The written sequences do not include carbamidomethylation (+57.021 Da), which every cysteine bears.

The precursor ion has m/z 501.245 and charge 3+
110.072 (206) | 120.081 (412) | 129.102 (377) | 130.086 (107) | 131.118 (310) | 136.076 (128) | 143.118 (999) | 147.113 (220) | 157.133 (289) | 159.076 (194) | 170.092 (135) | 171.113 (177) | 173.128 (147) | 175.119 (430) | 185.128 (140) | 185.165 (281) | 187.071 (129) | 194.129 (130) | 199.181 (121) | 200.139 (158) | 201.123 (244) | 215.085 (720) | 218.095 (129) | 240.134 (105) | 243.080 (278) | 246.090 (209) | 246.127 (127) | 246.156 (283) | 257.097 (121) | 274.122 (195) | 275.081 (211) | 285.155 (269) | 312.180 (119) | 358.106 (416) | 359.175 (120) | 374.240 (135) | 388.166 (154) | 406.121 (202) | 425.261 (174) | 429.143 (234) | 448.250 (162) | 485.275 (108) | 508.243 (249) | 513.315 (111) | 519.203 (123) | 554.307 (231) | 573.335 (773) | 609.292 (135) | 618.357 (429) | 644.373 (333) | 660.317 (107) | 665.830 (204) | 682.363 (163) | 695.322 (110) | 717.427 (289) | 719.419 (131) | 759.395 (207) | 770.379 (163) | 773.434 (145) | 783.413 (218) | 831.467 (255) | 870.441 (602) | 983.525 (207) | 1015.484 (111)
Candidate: LCNMISTQELHR (prob. 99%)
Modifications: only the fixed ones | Matched intensity: 20% | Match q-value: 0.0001
Annotation: {"110.072": "imm(H)", "175.119": "y1", "246.127": "a2", "274.122": "b2", "312.180": "y2", "388.166": "b3", "425.261": "y3", "519.203": "b4", "554.307": "y4", "682.363": "y5", "783.413": "y6", "870.441": "y7", "983.525": "y8"}

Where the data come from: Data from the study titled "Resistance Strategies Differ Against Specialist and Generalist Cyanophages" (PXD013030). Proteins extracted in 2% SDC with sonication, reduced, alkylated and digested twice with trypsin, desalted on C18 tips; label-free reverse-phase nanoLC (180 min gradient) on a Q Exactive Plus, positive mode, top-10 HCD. Digestion: trypsin. The experiment used HCD for fragmentation.